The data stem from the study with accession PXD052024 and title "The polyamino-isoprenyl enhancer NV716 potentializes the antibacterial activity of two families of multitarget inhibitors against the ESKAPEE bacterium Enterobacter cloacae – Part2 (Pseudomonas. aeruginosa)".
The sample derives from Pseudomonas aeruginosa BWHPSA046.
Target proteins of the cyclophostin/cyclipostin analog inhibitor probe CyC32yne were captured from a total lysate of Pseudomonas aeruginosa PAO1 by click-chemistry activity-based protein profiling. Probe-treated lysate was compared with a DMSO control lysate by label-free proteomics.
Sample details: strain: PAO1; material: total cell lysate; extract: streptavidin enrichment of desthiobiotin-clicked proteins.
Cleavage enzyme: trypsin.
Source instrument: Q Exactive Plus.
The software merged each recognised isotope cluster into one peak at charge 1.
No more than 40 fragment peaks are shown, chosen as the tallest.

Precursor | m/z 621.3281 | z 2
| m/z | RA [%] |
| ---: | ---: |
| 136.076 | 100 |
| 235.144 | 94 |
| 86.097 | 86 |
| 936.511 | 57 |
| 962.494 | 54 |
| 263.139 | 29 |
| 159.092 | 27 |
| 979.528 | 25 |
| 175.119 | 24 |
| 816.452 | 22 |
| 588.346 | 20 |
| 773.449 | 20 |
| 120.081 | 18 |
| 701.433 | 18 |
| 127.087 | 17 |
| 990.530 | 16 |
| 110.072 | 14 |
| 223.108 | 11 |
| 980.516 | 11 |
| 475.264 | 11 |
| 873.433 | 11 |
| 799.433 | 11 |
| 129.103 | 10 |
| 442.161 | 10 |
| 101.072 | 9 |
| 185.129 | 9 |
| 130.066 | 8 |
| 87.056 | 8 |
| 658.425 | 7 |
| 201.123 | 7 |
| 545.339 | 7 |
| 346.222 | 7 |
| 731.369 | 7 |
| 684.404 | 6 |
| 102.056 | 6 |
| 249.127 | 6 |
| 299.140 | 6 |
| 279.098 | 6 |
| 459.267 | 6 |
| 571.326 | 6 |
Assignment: VYYDLLEK(+43.01)R
Estimated confidence: highly likely, 90%
Elemental formula: C57H88N14O17; Explained intensity: 65%; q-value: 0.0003; Observed mass: 1240.642 Da
Labelled peaks: immonium L/I at 86.10 | immonium E at 102.06 | immonium Y at 136.08 | y1 at 175.12 | a2 at 235.14 | b2 at 263.14 | internal-YD at 279.10 | y2 at 346.22 | internal-YYD at 442.16 | y3 at 475.26 | y4-NH3 at 571.33 | y4 at 588.35 | y5-NH3 at 684.40 | y5 at 701.43 | y6-NH3 at 799.43 | y6 at 816.45 | y7-NH3 at 962.49 | y7 at 979.53